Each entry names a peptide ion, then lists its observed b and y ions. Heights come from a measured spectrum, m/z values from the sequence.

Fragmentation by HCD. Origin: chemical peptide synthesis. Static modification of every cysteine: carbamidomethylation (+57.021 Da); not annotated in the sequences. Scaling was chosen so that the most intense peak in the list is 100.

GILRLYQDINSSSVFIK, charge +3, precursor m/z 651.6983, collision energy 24
1) 147.113  6 [y1]
2) 171.113  7 [b2]
3) 260.197  4 [y2]
4) 407.265  7 [y3]
5) 422.756  7 [b7(2+)]
6) 440.298  4 [b4]
7) 441.240  7 [y8(2+)]
8) 480.269  39 [b8(2+)]
9) 497.782  4 [y9(2+)]
10) 506.334  4 [y4]
11) 536.811  15 [b9(2+)]
12) 553.382  6 [b5]
13) 593.366  7 [y5]
14) 593.833  7 [b10(2+)]
15) 619.325  6 [y11(2+)]
16) 637.349  11 [b11(2+)]
17) 680.398  20 [y6]
18) 716.445  17 [b6]
19) 767.430  37 [y7]
20) 835.449  4 [y14(2+)]
21) 844.504  13 [b7]
22) 881.473  100 [y8]
23) 891.991  13 [y15(2+)]
24) 959.531  76 [b8]
25) 994.557  6 [y9]
26) 1072.615  15 [b9]
27) 1109.584  7 [y10]
28) 1186.658  2 [b10]

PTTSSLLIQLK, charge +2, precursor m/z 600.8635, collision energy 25
1) 147.113  8 [y1]
2) 199.108  47 [b2]
3) 260.197  10 [y2]
4) 300.155  8 [b3]
5) 387.187  8 [b4]
6) 388.255  17 [y3]
7) 474.219  5 [b5]
8) 501.340  20 [y4]
9) 501.813  2 [y9(2+)]
10) 552.337  2 [y10(2+)]
11) 587.304  7 [b6]
12) 614.424  22 [y5]
13) 700.388  11 [b7]
14) 727.508  18 [y6]
15) 813.472  7 [b8]
16) 814.540  23 [y7]
17) 901.572  36 [y8]
18) 941.530  6 [b9]
19) 1002.619  100 [y9]
20) 1054.614  3 [b10]
21) 1103.667  41 [y10]

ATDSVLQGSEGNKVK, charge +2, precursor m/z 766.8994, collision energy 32
1) 147.113  14 [y1]
2) 173.092  14 [b2]
3) 246.181  11 [y2]
4) 288.119  13 [b3]
5) 374.276  7 [y3]
6) 375.151  37 [b4]
7) 473.751  4 [y9(2+)]
8) 474.219  25 [b5]
9) 488.319  3 [y4]
10) 530.293  13 [y10(2+)]
11) 545.341  18 [y5]
12) 579.828  5 [y11(2+)]
13) 587.304  12 [b6]
14) 623.344  17 [y12(2+)]
15) 674.383  8 [y6]
16) 680.857  15 [y13(2+)]
17) 715.362  5 [b7]
18) 731.381  9 [y14(2+)]
19) 761.415  16 [y7]
20) 772.384  2 [b8]
21) 818.437  96 [y8]
22) 946.495  50 [y9]
23) 988.458  2 [b10]
24) 1059.579  100 [y10]
25) 1158.648  13 [y11]
26) 1245.680  6 [y12]
27) 1360.707  7 [y13]
28) 1386.686  5 [b14]

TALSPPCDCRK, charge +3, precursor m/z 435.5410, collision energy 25
1) 173.092  21 [b2]
2) 286.176  2 [b3]
3) 418.181  7 [y6(2+)]
4) 463.245  3 [y3]
5) 466.707  100 [y7(2+)]
6) 510.223  37 [y8(2+)]
7) 566.766  26 [y9(2+)]
8) 602.284  8 [y10(2+)]
9) 738.302  1 [y5]
10) 835.355  8 [y6]
11) 932.408  4 [y7]